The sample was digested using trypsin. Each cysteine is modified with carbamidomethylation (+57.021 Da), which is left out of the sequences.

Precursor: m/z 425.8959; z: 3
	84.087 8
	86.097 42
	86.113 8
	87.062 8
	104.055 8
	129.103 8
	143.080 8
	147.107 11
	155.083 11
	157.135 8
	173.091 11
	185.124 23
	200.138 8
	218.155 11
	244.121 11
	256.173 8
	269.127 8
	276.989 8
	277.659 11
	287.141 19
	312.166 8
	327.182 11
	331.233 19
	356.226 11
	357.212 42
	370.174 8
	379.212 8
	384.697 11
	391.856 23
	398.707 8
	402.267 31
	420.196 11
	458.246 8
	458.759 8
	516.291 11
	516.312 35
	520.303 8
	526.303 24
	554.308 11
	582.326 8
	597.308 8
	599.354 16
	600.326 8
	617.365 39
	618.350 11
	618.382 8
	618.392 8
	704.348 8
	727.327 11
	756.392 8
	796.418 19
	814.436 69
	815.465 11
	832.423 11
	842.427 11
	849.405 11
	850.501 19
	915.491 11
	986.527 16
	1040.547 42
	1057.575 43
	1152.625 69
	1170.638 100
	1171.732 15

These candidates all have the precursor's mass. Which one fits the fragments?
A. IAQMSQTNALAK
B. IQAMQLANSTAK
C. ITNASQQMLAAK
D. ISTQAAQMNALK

A: IAQMSQTNALAK. Totals of matched b and y ions: 7 for A, 3 for B, 2 for C and 2 for D.

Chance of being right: 99%
Matched peaks: 86.10 is L/I immonium, 104.06 is M immonium, 129.10 is y1-H2O, 157.14 is a2, 185.12 is b2, 200.14 is y2-H2O, 218.16 is y2, 331.23 is y3, 402.27 is y4, 516.31 is y5, 599.35 is y6-H2O, 600.33 is y6-NH3, 617.37 is y6, 814.44 is y8-H2O, 832.42 is y8, 1040.55 is b10-H2O